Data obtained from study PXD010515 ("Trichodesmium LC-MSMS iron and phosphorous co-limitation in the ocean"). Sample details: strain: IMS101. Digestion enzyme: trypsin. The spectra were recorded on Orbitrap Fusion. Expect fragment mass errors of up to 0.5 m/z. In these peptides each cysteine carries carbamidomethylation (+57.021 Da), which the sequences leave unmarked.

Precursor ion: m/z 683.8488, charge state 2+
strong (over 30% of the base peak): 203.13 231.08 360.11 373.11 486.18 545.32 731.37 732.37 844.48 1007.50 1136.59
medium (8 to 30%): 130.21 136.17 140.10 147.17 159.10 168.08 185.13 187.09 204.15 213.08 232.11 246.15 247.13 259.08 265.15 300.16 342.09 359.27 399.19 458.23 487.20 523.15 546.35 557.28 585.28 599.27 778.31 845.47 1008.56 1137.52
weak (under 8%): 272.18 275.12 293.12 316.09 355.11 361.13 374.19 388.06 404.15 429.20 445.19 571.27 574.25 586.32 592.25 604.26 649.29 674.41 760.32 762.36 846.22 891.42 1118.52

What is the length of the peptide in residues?
Residues: 11.

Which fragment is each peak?
y1 (147.17), y2 (246.15), y3 (359.27), y4 (545.32), y5 (674.41), y6 (731.37), y7 (844.48), y8 (1007.50), y9 (1136.59), b2 (231.08), b3 (360.11), b4 (523.15), y9-H2O (1118.52), b2-H2O (213.08), b3-H2O (342.09), a2 (203.13), imm Y (136.17), imm W (159.10), b3 13C (361.13), y4 13C (546.35), y6 13C (732.37), y7 13C (845.47), y8 13C (1008.56), y9 13C (1137.52)

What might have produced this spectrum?
1) TEEYIGEWLVK: 0.99

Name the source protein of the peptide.
Protein tas (Tery_2669, Q111G2), residues 65 to 75.

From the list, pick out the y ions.
y1, y2, y3, y4, y5, y6, y7, y8 and y9.

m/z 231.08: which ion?
Peak m/z 231.08 -> b2: the first 2 residues (TE), charge 1+.

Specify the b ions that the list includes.
b2, b3 and b4.